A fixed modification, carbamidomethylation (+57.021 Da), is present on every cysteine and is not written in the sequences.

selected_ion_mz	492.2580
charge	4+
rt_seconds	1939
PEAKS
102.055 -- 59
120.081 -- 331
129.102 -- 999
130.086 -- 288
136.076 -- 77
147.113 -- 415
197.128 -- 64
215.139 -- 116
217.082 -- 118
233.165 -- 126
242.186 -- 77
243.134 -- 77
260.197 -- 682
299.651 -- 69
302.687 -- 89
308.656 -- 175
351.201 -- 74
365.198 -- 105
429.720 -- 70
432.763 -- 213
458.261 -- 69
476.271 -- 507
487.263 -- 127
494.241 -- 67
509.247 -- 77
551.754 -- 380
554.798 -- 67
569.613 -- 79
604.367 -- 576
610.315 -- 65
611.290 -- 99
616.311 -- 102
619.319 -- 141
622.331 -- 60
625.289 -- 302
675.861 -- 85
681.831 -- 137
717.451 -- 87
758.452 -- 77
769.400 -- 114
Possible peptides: {"SDRKELEEDFIKSELK": "99%"}
PTMs: none; Formula: C85H140N22O31; Explained intensity: 90%; Bonds covered: 11 of 15; Protein: Coactosin-like protein (COTL1, Q14019); Location: 115-130; Measured neutral mass: 1965.003 Da
Fragment annotation: 147.113 y1 | 260.197 y2 | 476.271 y4 | 604.367 y5 | 302.687 y5 2+ | 717.451 y6 | 432.763 y7 2+ | 554.798 y9 2+ | 619.319 y10 2+ | 675.861 y11 2+ | 487.263 b4 | 616.311 b5 | 308.656 b5 2+ | 365.198 b6 2+ | 429.720 b7 2+ | 494.241 b8 2+ | 551.754 b9 2+ | 625.289 b10 2+ | 681.831 b11 2+ | 569.613 b14 3+ | 129.102 y1-H2O | 130.086 y1-NH3 | 242.186 y2-H2O | 458.261 y4-H2O | 610.315 y10-H2O 2+ | 299.651 b5-H2O 2+ | 215.139 int(EL-CO) | 217.082 int(SE) | 243.134 int(EL) | 102.055 imm E | 120.081 imm F

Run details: Biological source: Homo sapiens. Experimental condition: clinical group: histologically normal; time: adult; material: B cells; extract: basic reversed-phase peptide fractionation; method: basic reversed-phase fractionation, LTQ Orbitrap Velos; fraction: 17. Precursors were fragmented using HCD.